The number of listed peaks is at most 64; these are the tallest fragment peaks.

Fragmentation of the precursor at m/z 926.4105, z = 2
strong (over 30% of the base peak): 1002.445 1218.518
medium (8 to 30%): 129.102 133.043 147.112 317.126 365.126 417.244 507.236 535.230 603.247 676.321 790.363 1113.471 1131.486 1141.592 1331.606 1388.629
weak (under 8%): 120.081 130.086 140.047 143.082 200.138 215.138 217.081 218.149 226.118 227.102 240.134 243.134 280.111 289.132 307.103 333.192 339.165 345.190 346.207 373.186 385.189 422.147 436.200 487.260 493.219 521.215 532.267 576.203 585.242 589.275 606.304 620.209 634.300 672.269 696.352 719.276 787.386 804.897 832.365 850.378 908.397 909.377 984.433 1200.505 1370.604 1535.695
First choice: VGC(+57.02)FGLSEPDNGSDAGAAK
Estimated confidence: very high, 99%
Mods: carbamidomethylation on C3; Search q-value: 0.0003; Protein: Short-chain specific acyl-CoA dehydrogenase, mitochondrial (LOC116288799, A0A6P8H554); Position in protein: 157-175; Measured neutral mass: 1850.806 Da; Residues whose order the peaks leave open: V1-C3, P9-D10, G12-S13, G16-A17
Peak identities: 120.081 [F immonium]; 129.102 [a2+]; 130.086 [y1-NH3+]; 133.043 [C(cam) immonium]; 143.082 [int(AA)]; 147.112 [y1+]; 200.138 [y2-H2O+]; 217.081 [int(SE)]; 218.149 [y2+]; 227.102 [int(EP)]; 289.132 [a3+]; 317.126 [b3+]; 346.207 [y4+]; 365.126 [int(GC(+57.02)F)]; 417.244 [y5+]; 422.147 [int(GC(+57.02)FG)]; 493.219 [a5+]; 521.215 [b5+]; 532.267 [y6+]; 606.304 [a6+]; 634.300 [b6+]; 676.321 [y8+]; 790.363 [y9+]; 832.365 [b8-H2O+]; 850.378 [b8+]; 984.433 [y11-H2O+]; 1002.445 [y11+]; 1113.471 [y12-H2O+]; 1131.486 [y12+]; 1200.505 [y13-H2O+]; 1218.518 [y13+]; 1331.606 [y14+]; 1370.604 [y15-H2O+]; 1388.629 [y15+]; 1535.695 [y16+]

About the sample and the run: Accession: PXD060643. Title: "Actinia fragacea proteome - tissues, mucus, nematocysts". Source organism: Actinia fragacea. Sample conditions: extract: SDT buffer protein extract, trypsin digest. The proteins underwent trypsin digestion. Note that the instrument was Q Exactive HF.